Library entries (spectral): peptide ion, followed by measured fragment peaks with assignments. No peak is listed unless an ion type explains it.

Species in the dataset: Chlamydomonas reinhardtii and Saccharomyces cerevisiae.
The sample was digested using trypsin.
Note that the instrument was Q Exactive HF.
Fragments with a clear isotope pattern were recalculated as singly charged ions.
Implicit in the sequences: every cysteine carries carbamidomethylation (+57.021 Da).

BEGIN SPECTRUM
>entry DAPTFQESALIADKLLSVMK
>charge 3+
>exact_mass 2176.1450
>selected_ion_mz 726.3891
Peak|M/Z|Abundance|Ion
1|159.077|63.2|a2
2|171.113|38.9|internal PT-CO
3|181.097|21.0|internal PT-H2O
4|187.072|15.1|b2
5|199.108|37.8|internal PT
6|230.113|21.4|internal QE-CO
7|258.107|15.8|internal QE
8|276.134|14.2|internal FQ
9|278.153|31.2|y2
10|367.161|7.6|b4-H2O
11|416.179|8.7|internal QESA
12|464.254|25.2|y4
13|474.235|13.2|internal PTFQ
14|577.338|21.1|y5
15|690.424|28.9|y6
16|814.950|15.0|y15-NH3++
17|818.517|19.0|y7
18|933.543|37.7|y8
19|947.524|14.3|y17++
20|1004.582|100.0|y9
21|1117.667|66.3|y10
22|1230.750|29.8|y11
23|1301.774|11.6|y12
24|1388.814|19.1|y13
25|1517.853|37.4|y14
26|1645.916|24.2|y15
27|1792.981|54.6|y16
28|1991.084|38.7|y18
END SPECTRUM
Match probability: 99%